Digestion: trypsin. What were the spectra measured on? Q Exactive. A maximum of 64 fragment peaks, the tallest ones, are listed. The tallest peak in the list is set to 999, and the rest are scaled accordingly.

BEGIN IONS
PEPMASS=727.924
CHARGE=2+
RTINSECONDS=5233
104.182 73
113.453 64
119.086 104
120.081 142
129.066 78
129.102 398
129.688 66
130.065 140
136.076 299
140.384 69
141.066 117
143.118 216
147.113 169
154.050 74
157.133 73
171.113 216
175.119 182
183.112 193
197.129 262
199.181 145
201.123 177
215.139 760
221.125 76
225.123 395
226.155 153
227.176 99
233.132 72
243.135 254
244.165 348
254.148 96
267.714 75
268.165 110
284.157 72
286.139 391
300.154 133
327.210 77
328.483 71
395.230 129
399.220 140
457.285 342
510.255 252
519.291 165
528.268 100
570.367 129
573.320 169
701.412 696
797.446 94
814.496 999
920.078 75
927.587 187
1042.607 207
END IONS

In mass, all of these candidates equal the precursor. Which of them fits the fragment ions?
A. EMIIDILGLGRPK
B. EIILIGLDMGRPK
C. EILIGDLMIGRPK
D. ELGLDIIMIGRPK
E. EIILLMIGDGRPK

Option D.

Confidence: 0.99
Peaks accounted for:
y1 +K 147.11
y2 +P 244.17
y4 +GR 457.29
y5 +I 570.37
y6 +M 701.41
y7 +I 814.50
y8 +I 927.59
y9 +D 1042.61
b2 +EL 243.14
b3 +G 300.15
b5 +LD 528.27
y1-H2O 129.10
y2-H2O 226.16
b2-H2O 225.12
b4-H2O 395.23
b5-H2O 510.26
a2 215.14
int. LG-CO 143.12
int. LG 171.11
int. II-CO 199.18
int. II 227.18
int. GLD 286.14
int. LGLD 399.22